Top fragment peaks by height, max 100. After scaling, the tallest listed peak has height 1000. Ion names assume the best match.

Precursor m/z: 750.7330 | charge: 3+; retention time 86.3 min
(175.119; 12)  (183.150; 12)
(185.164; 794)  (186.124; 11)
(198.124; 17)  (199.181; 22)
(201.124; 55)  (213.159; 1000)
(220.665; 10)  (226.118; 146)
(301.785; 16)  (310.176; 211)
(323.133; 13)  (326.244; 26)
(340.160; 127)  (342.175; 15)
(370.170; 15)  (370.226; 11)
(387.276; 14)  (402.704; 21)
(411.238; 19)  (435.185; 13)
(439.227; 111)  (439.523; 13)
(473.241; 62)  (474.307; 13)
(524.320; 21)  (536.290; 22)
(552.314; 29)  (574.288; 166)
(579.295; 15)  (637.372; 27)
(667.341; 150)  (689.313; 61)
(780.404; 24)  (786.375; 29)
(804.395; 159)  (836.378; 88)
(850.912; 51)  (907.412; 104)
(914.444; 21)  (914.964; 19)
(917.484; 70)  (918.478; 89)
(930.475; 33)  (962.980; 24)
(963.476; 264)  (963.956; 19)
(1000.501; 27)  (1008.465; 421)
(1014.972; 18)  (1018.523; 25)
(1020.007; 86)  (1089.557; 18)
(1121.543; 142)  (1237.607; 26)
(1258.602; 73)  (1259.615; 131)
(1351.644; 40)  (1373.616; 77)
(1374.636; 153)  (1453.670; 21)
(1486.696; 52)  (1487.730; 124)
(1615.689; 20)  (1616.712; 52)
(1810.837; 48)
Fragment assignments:
310.176: y2
473.241: y3
574.288: y4
689.313: y5
836.378: y6
907.412: y7
1008.465: y8
1121.543: y9
1258.602: y10
1373.616: y11
1486.696: y12
914.444: y15 2+
962.980: y16 2+
213.159: b2
326.244: b3
1810.837: y15-NH3
185.164: a2
198.124: int(PQ-CO)
226.118: int(PQ)
340.160: int(PQN)
342.175: int(QNV)
435.185: int(TAFD)
439.227: int(PQNV)
552.314: int(PQNVL)
667.341: int(PQNVLD)
Matches: {"VLLPQNVLDHITAFDTYYK": "99%"}
Modifications: none
Chemical formula: C106H160N24O30
Share of listed intensity explained: 68%
Cleavages seen: 14 of 18
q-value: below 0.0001
Protein match: Cullin family profile domain-containing protein (SMACR_06684, A0A8S8ZKM8)
Species: Sordaria macrospora

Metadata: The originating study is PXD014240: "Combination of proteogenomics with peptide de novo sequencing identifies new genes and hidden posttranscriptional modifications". This sample is of Sordaria macrospora origin. enzyme=trypsin.